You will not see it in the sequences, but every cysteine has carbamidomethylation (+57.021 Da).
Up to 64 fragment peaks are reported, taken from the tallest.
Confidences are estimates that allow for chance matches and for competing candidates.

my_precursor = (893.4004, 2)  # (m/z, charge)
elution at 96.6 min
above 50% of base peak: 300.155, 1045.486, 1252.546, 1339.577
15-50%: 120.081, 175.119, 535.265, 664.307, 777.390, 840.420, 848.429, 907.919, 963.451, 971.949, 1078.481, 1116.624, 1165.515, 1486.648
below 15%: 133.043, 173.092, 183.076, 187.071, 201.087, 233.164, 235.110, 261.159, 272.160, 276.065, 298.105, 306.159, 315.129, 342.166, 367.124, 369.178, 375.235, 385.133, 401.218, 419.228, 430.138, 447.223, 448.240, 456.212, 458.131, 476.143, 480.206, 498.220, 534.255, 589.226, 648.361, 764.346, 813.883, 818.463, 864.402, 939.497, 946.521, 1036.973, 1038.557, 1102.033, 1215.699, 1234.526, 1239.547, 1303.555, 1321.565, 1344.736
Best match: ADLFSSSDDALECTVR (prob. 50%) or ADLFSSSDDAIECTVR (prob. 50%)
Leucine and isoleucine cannot be told apart here.
Observed mass: 1784.786 Da
Peaks accounted for (top candidate): imm(F) at 120.081 | imm(C(cam)) at 133.043 | y1 at 175.119 | b2 at 187.071 | internal LF-CO at 233.164 | internal FS at 235.110 | internal LF at 261.159 | a3 at 272.160 | b3 at 300.155 | y3 at 375.235 | a4 at 419.228 | b4 at 447.223 | b5 at 534.255 | y4 at 535.265 | y5 at 664.307 | y6 at 777.390 | y7 at 848.429 | y8 at 963.451 | y9 at 1078.481 | y10 at 1165.515 | y11-H2O at 1234.526 | y11 at 1252.546 | y12-H2O at 1321.565 | y12 at 1339.577 | y13 at 1486.648
Probable co-eluting peptide: EALQEVGLQGITVTEAK, charge 2, m/z 893.48; its peaks: b2 at 201.087 | y4 at 448.240 | y8 at 818.463 | y9 at 946.521 | y11 at 1116.624 | y12 at 1215.699 | y13 at 1344.736

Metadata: enzyme=trypsin. For these measurements the instrument was Orbitrap Exploris 480 and fragmentation was done by HCD.